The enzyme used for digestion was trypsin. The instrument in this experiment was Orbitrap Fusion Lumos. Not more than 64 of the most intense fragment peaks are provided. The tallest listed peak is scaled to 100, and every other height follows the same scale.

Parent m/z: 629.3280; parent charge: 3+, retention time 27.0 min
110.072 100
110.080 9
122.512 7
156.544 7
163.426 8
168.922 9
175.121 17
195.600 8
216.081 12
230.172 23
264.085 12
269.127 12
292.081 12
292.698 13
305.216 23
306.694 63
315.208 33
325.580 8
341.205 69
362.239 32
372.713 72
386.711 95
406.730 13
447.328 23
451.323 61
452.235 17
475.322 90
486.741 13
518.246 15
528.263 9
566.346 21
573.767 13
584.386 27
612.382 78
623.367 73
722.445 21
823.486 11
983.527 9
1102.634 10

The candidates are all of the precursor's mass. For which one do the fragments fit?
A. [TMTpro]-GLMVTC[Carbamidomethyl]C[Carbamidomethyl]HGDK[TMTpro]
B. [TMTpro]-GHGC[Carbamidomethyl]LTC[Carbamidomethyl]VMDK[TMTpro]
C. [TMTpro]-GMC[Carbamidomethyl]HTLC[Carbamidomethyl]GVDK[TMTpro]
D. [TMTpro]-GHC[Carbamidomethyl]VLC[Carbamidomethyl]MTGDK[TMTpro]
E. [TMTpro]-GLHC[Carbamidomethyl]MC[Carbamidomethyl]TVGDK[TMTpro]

Selected: E, [TMTpro]-GLHC[Carbamidomethyl]MC[Carbamidomethyl]TVGDK[TMTpro]. Matched b and y fragment ions: 5 for A, 3 for B, 4 for C, 4 for D and 12 for E.

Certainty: high, 99%
Ion assignments:
immonium H: 110.072
int. C[Carbamidomethyl]M-28: 264.085
int. C[Carbamidomethyl]M: 292.081
intact tag: 305.216
b3^2+: 306.694
b1: 362.239
b4^2+: 386.711
a2: 447.328
y1: 451.323
b5^2+: 452.235
b2: 475.322
y2: 566.346
b7-18^2+: 573.767
a3: 584.386
b3: 612.382
y3: 623.367
y4: 722.445
y5: 823.486
y6: 983.527